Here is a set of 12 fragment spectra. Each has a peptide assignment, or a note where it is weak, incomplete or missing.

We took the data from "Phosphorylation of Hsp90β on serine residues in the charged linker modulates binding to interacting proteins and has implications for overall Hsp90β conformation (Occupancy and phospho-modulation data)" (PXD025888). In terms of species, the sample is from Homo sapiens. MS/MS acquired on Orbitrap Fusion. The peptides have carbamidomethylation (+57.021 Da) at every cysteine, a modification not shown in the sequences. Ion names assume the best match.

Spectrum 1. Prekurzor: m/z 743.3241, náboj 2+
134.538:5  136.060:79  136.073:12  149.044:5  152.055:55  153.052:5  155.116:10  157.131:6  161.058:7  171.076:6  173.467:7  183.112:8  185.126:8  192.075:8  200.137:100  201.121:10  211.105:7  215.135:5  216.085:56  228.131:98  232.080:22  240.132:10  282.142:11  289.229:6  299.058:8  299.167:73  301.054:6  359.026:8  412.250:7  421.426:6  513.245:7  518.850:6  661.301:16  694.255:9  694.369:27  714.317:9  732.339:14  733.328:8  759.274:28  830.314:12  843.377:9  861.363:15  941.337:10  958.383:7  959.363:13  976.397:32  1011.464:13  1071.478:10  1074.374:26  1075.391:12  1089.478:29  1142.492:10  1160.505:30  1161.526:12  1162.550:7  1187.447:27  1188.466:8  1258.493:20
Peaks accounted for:
internal LA-CO 157.131
internal LA 185.126
a2 200.137
b2-NH3 211.105
b2 228.131
b3-NH3 282.142
b3 299.167
b4 412.250
y6-H3PO4 661.301
y7-H3PO4 732.339
y6 759.274
y7 830.314
y8-H3PO4 861.363
y8-H2O 941.337
y8 959.363
y9-H3PO4 976.397
y9 1074.374
y9+i 1075.391
y10-H3PO4 1089.478
y11-H3PO4 1160.505
y11-H3PO4+i 1161.526
y10 1187.447
y10+i 1188.466
y11 1258.493
Shortlist:
- NLALDEAGQRS[+79.9663]TM (likely, 70%)
- NLALDEAGQRST[+79.9663]M (long shot, 30%)
The site of the modification is ambiguous.
Protein match: Plasma membrane ascorbate-dependent reductase CYBRD1 (CYBRD1, Q53TN4)
Species: Homo sapiens

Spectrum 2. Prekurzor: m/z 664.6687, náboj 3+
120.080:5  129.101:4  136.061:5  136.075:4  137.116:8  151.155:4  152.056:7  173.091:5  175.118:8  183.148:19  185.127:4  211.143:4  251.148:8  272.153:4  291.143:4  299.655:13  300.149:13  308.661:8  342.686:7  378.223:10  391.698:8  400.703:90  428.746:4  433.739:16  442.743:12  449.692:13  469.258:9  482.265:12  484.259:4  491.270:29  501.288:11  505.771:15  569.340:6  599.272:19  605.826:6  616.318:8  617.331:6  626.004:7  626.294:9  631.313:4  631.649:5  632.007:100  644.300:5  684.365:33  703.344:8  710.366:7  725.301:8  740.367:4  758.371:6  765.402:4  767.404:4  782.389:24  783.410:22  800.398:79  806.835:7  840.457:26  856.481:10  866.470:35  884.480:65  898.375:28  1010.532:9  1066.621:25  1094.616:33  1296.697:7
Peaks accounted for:
y1 175.118
internal PI-CO 183.148
internal PI 211.143
y4-H3PO4²⁺ 251.148
y5-H3PO4²⁺ 308.661
b6²⁺ 342.686
y7-H3PO4²⁺ 400.703
b8-H2O²⁺ 433.739
b8²⁺ 442.743
y7²⁺ 449.692
b9-H2O²⁺ 482.265
b9²⁺ 491.270
y4-H3PO4 501.288
y9-H3PO4²⁺ 505.771
b5 569.340
y11-H3PO4²⁺ 605.826
y5-H3PO4 616.318
y5-H3PO4+i 617.331
p-H3PO4³⁺ 632.007
b6 684.365
y6-H3PO4 703.344
y7-H3PO4 800.398
a8 856.481
b8-H2O 866.470
b8 884.480
y7 898.375
y9-H3PO4 1010.532
a10 1066.621
b10 1094.616
Shortlist:
- IGRIEDVTPIPSDS[+79.9663]TRR (likely, 80%)
- IGRIEDVTPIPSDST[+79.9663]RR (long shot, 20%)
The site of the modification is ambiguous.
Protein match: Small ribosomal subunit protein uS11 (RPS14, P62263)
Species: Homo sapiens

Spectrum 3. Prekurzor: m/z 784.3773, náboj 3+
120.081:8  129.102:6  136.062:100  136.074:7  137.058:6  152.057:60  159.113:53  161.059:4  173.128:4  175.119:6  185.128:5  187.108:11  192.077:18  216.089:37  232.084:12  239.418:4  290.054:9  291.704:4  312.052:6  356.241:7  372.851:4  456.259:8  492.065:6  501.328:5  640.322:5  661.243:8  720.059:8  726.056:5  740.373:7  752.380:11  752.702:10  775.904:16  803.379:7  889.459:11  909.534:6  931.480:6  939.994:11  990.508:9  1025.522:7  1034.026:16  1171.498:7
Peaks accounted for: none made
Shortlist: unidentified

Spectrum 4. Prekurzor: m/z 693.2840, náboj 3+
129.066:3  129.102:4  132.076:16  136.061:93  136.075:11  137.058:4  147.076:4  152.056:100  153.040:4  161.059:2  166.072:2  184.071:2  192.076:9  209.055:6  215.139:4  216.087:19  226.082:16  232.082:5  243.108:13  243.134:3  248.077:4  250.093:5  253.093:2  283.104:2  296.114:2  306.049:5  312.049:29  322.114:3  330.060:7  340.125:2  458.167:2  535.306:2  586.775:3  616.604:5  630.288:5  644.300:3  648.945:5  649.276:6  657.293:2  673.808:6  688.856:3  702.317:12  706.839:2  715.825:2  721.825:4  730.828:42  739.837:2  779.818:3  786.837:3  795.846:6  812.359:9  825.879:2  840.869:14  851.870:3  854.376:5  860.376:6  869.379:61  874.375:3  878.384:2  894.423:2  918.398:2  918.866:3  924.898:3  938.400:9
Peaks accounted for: none made
Shortlist: unidentified

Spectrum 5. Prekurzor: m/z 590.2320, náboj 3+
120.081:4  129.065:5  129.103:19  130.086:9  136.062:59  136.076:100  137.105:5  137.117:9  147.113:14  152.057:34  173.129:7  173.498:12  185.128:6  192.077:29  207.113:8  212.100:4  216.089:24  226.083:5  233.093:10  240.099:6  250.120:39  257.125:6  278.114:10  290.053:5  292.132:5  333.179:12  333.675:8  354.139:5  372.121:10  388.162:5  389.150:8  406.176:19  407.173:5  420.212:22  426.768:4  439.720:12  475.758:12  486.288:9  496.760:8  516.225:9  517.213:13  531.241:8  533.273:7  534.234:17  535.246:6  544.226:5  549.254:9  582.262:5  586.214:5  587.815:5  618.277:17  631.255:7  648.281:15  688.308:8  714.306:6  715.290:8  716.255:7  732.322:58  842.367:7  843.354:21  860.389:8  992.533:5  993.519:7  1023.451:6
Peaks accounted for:
y1-H2O 129.103
y1-NH3 130.086
imm. Y 136.076
y1 147.113
a2 250.120
internal QQ 257.125
b2 278.114
internal YQ 292.132
y3 333.179
b3-H2O 388.162
b3-NH3 389.150
b3 406.176
b3+i 407.173
y4 420.212
b4-H2O 516.225
b4-NH3 517.213
y5-H2O 531.241
b4 534.234
b4+i 535.246
y5 549.254
y6-H3PO4 618.277
b5-NH3 631.255
b5 648.281
y6 716.255
y7-H3PO4 732.322
y8-H3PO4 860.389
y9-H3PO4 1023.451
Shortlist:
- NYQQNYQNS[+79.9663]ESGEK (near certain, 98%)
Precursor mass error: +0.2 ppm
Protein match: Y-box-binding protein 1 (YBX1, P67809)
Species: Homo sapiens

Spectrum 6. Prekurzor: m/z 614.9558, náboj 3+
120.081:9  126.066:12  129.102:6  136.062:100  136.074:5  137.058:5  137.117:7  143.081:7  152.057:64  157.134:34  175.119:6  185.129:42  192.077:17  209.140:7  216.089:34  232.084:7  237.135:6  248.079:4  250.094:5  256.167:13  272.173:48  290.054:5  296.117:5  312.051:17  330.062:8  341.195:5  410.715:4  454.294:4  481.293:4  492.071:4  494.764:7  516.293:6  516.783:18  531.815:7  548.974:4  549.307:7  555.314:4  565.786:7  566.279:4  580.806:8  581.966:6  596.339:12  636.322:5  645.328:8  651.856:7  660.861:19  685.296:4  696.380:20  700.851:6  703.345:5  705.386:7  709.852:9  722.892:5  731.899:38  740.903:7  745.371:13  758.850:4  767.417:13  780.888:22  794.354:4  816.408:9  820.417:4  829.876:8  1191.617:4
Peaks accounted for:
a2 157.134
y1 175.119
b2 185.129
b3 256.167
y2 272.173
y3-H3PO4 341.195
y6²⁺ 410.715
y8-H3PO4²⁺ 494.764
y10-H3PO4²⁺ 580.806
y11-H3PO4²⁺ 645.328
y11-H2O²⁺ 685.296
y12-H3PO4²⁺ 709.852
y13-H3PO4²⁺ 745.371
y12²⁺ 758.850
y14-H3PO4²⁺ 780.888
y13²⁺ 794.354
y15-H3PO4²⁺ 816.408
y6 820.417
y14²⁺ 829.876
Shortlist:
- LAAAEETAVS[+79.9663]PRKS[+79.9663]PR (very likely, 95%)
Precursor mass error: +1.0 ppm
Protein match: Protein PAXX (PAXX, Q9BUH6)
Species: Homo sapiens

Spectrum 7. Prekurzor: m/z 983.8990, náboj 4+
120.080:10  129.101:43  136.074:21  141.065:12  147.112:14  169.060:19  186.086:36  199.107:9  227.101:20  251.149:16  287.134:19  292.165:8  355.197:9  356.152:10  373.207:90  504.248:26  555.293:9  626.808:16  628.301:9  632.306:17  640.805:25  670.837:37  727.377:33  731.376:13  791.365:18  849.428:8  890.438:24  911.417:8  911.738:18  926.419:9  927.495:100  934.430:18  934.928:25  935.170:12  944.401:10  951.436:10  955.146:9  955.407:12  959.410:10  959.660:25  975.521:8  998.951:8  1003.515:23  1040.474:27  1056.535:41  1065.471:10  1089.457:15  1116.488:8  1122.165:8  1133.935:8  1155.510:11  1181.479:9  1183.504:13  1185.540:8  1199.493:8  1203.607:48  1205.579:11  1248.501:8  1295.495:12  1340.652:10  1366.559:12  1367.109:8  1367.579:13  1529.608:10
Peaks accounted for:
imm. F 120.080
y1-H2O 129.101
imm. Y 136.074
y1 147.112
b2-NH3 169.060
b2 186.086
internal EP-CO 199.107
internal EP 227.101
internal IH 251.149
b3 287.134
internal YK 292.165
y3-H2O 355.197
b4-H2O 356.152
y3 373.207
y4 504.248
internal PVVQM 555.293
y5 632.306
y11²⁺ 670.837
y12²⁺ 727.377
y6 731.376
y8 927.495
y16-H3PO4²⁺ 934.430
y16-H3PO4²⁺+i 934.928
p-H3PO4⁴⁺ 959.410
p-H3PO4⁴⁺+i 959.660
y17-H3PO4²⁺ 998.951
y9 1056.535
y18-H3PO4²⁺ 1089.457
y10 1203.607
b12 1295.495
y11 1340.652
b14 1529.608
Shortlist:
- ANTSGDFEKDDDAYKT[+79.9663]EDS[+79.9663]DDIHFEPVVQMPEK (very likely, 95%)
Precursor mass error: -0.7 ppm

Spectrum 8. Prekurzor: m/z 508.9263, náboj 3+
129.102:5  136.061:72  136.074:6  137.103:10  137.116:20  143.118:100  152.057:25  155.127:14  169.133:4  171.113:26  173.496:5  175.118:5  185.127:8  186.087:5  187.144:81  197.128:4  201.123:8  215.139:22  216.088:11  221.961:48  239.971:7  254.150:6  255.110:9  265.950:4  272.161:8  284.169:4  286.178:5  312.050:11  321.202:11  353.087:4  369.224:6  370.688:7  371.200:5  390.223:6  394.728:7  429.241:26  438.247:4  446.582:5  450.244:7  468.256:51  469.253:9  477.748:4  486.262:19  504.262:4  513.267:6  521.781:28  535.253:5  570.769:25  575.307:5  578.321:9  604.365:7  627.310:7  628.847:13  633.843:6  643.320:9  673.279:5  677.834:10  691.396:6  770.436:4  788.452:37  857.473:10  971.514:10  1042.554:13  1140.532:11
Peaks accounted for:
y1-H2O 137.116
a2 143.118
y1 155.127
b2 171.113
internal IA 185.127
internal AN 186.087
internal TI-CO 187.144
internal TI-H2O 197.128
internal VT 201.123
internal TI 215.139
b3-H2O 254.150
b3 272.161
y2 284.169
internal TIA 286.178
internal PSK[+8.0142] 321.202
internal ANS[+79.9663] 353.087
y3 371.200
y7²⁺ 394.728
y8-H3PO4²⁺ 429.241
y4-H2O 450.244
y4 468.256
y4+i 469.253
y9-H3PO4²⁺ 486.262
y10-H3PO4²⁺ 521.781
y9²⁺ 535.253
y10²⁺ 570.769
y11-H3PO4²⁺ 578.321
y5 604.365
y11²⁺ 627.310
y12-H3PO4²⁺ 628.847
y12²⁺ 677.834
y6 691.396
y7-H2O 770.436
y7 788.452
y8-H3PO4 857.473
y9-H3PO4 971.514
y10-H3PO4 1042.554
y10 1140.532
Shortlist:
- AVTIANS[+79.9663]PSK[+8.0142]PSEK[+8.0142] (near certain, 99%)
Precursor mass error: +0.2 ppm
Protein match: Serum response factor-binding protein 1 (SRFBP1, Q8NEF9)
Species: Homo sapiens

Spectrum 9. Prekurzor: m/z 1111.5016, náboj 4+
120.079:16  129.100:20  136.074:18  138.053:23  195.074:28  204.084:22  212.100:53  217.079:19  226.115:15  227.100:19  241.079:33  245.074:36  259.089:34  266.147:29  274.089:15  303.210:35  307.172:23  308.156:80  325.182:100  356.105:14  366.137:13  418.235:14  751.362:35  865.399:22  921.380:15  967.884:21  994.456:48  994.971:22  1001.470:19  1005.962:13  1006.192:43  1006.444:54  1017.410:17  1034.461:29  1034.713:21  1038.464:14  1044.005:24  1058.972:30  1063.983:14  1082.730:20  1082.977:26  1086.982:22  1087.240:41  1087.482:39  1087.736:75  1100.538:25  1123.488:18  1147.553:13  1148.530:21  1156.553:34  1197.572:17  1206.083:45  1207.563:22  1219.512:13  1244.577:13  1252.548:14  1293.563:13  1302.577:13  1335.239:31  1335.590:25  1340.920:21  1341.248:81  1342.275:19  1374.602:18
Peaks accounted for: none made
Shortlist: unassigned

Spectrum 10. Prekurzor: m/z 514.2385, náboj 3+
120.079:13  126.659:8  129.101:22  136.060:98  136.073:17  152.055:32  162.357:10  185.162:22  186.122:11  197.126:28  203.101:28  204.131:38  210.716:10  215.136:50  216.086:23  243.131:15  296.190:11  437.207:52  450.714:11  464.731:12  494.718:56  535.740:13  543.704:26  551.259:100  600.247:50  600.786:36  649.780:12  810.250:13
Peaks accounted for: none made
Shortlist: not identified

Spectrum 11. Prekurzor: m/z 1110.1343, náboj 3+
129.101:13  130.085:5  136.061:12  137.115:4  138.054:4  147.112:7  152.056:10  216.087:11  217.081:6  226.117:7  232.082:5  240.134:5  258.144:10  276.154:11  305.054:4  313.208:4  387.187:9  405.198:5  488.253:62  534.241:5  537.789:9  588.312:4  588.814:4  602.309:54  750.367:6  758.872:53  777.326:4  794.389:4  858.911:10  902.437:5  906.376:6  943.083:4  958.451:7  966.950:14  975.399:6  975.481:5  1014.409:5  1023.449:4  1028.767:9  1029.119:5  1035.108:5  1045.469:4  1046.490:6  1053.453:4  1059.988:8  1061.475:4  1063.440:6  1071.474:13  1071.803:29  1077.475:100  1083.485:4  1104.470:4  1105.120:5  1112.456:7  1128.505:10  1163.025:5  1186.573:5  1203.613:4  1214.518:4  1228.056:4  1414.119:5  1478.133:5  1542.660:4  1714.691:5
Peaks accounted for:
y1-H2O 129.101
y1-NH3 130.085
y1 147.112
internal TD 217.081
y2-H2O 258.144
y2 276.154
b2 313.208
y3-H2O 387.187
y3 405.198
b8²⁺ 488.253
y4 534.241
b9²⁺ 537.789
b10²⁺ 602.309
b13-NH3²⁺ 750.367
b13²⁺ 758.872
y6 777.326
b14²⁺ 794.389
b15²⁺ 858.911
b16²⁺ 902.437
y7 906.376
b17²⁺ 966.950
y8-H3PO4 975.399
y17-H3PO4²⁺ 1014.409
b18²⁺ 1059.988
p-H3PO4³⁺ 1077.475
p-NH3³⁺ 1104.470
y9-H3PO4 1112.456
b19²⁺ 1128.505
b20-H3PO4²⁺ 1163.025
b10-NH3 1186.573
b10 1203.613
b25-H3PO4²⁺ 1478.133
b26-H3PO4²⁺ 1542.660
y14-H3PO4 1714.691
Shortlist:
- RREFITGDVEPTDAESEWHS[+79.9663]ENEEEEK (near certain, 99%)
Precursor mass error: -0.9 ppm
Protein match: Nucleosome assembly protein 1-like 4 (NAP1L4, Q99733)
Species: Homo sapiens

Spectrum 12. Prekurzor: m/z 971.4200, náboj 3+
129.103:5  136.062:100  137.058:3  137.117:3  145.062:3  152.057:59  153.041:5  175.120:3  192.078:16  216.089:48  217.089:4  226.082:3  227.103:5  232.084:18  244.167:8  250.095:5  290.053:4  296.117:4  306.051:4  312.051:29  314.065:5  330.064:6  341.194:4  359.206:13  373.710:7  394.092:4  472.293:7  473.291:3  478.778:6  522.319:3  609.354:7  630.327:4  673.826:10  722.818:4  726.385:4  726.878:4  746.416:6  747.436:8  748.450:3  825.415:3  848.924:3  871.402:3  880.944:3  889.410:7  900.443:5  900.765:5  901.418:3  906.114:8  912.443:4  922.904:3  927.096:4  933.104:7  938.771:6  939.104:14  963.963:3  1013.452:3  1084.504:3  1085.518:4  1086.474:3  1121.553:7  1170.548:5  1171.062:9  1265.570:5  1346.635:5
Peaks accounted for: none made
Shortlist: unidentified